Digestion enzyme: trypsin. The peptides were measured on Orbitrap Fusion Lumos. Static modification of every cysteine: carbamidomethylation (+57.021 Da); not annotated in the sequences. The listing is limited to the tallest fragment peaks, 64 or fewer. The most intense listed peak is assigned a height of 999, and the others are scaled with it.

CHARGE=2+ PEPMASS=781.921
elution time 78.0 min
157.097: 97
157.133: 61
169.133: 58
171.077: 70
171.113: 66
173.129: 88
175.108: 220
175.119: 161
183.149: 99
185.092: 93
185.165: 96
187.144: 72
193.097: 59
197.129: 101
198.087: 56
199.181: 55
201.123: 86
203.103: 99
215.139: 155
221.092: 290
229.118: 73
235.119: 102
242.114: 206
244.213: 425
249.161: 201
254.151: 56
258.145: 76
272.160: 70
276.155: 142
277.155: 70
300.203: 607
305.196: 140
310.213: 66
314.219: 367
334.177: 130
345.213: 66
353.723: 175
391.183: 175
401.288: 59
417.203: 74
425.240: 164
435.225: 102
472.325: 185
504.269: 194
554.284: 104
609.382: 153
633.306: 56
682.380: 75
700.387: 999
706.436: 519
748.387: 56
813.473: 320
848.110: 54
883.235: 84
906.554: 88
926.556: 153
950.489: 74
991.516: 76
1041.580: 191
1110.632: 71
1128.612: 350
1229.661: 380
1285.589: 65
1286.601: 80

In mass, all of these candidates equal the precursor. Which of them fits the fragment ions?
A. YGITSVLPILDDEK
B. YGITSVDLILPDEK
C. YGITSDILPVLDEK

Option: C; peptide: YGITSDILPVLDEK. For the b and y ions, the match counts are 9 for A, 9 for B and 12 for C.

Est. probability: 0.99
Matched peaks:
193.097,a2
221.092,b2
254.151,int(GIT-H2O)
258.145,y2-H2O
272.160,int(GIT)
276.155,y2
310.213,int(LPV)
334.177,b3
391.183,y3
425.240,int(PVLD)
435.225,b4
504.269,y4
554.284,int(PVLDE)
682.380,y6-H2O
700.387,y6
813.473,y7
926.556,y8
1041.580,y9
1128.612,y10
1229.661,y11
Likely also present: LYDGYGFIEDLEK [z=2] - b2 277.155, y5 633.306, y8 950.489, y11 1285.589, b11 1286.601